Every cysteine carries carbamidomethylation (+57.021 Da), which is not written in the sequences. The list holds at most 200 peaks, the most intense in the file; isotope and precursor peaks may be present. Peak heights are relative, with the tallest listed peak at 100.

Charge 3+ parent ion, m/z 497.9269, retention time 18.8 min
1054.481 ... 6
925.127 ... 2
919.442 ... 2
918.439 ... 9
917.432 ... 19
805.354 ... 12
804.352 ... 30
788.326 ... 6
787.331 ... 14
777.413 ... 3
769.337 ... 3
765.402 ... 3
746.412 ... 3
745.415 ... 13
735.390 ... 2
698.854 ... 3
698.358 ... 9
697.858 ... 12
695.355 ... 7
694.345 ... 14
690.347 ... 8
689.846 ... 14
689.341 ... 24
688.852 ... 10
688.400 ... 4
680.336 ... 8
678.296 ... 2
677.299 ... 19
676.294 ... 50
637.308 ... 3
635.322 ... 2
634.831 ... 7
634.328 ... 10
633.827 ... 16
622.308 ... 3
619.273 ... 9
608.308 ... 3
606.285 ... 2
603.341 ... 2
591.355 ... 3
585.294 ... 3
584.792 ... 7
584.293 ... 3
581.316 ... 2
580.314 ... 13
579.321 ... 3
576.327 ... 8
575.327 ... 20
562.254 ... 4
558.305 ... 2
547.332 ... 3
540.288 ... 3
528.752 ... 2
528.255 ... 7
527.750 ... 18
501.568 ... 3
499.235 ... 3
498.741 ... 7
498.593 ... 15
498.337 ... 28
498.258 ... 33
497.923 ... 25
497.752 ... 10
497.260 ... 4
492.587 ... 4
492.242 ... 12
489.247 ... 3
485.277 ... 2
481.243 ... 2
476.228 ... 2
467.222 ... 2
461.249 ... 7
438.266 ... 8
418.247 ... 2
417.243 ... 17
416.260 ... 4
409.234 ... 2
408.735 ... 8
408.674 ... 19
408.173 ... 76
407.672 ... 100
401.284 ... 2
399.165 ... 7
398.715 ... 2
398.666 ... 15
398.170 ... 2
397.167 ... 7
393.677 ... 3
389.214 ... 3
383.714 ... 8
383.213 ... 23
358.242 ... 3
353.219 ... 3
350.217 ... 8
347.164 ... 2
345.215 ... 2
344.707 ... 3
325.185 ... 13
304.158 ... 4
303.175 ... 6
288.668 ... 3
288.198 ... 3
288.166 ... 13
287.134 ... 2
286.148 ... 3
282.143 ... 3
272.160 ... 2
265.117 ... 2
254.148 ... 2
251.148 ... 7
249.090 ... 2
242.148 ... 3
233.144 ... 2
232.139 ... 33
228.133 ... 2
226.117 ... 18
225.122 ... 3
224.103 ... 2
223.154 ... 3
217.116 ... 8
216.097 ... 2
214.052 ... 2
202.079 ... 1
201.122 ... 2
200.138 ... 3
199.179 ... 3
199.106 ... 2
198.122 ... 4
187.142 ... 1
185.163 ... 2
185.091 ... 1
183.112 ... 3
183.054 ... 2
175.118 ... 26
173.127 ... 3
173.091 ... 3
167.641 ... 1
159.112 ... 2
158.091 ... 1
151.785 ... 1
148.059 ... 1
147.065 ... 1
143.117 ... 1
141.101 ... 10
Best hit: PQVLHLQGGSQDGR
Confidence: secure, 99%
Formula: C62H102N22O21
Calculated monoisotopic mass: 1490.7590 Da
From protein: FYVE, RhoGEF and PH domain-containing protein 3 (FGD3, Q5JSP0)
Organism: Homo sapiens
Residues the ladder does not order: S10-Q11
Annotated peaks: 158.091 -> y1-NH3+ | 175.118 -> y1+ | 198.122 -> a2+ | 200.138 -> int. QV-CO | 202.079 -> int. GGS | 216.097 -> int. SQ | 223.154 -> int. LH-CO | 226.117 -> b2+ | 228.133 -> int. QV | 232.139 -> y2+ | 233.144 -> y2+ iso1 | 242.148 -> int. LQ | 251.148 -> int. LH | 288.166 -> b5++ | 288.668 -> b5++ iso1 | 325.185 -> b3+ | 344.707 -> b6++ | 347.164 -> y3+ | 350.217 -> int. VLH | 393.677 -> y8-H2O++ | 408.735 -> b7++ | 409.234 -> b7++ iso1 | 438.266 -> b4+ | 497.923 -> parent+++ | 498.258 -> parent+++ iso1 | 498.593 -> parent+++ iso2 | 527.750 -> y10++ | 528.255 -> y10++ iso1 | 528.752 -> y10++ iso2 | 547.332 -> a5+ | 562.254 -> y5+ | 575.327 -> b5+ | 576.327 -> b5+ iso1 | 584.293 -> y11++ | 619.273 -> y6+ | 622.308 -> b12-NH3++ | 633.827 -> y12++ | 634.328 -> y12++ iso1 | 634.831 -> y12++ iso2 | 676.294 -> y7+ | 677.299 -> y7+ iso1 | 678.296 -> y7+ iso2 | 688.852 -> y13-H2O++ | 689.341 -> y13-NH3++ | 689.846 -> y13-NH3++ iso1 | 690.347 -> y13-NH3++ iso2 | 697.858 -> y13++ | 698.358 -> y13++ iso1 | 698.854 -> y13++ iso2 | 787.331 -> y8-NH3+ | 804.352 -> y8+ | 805.354 -> y8+ iso1 | 917.432 -> y9+ | 918.439 -> y9+ iso1 | 919.442 -> y9+ iso2

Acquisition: The sample is from Homo sapiens. Conditions of this sample: run type: fraction series; strain: Jurkat; material: cell lysate; extract: ubiquitinated peptides (COFRADIC enrichment); method: Q Exactive. Fragmentation used: HCD.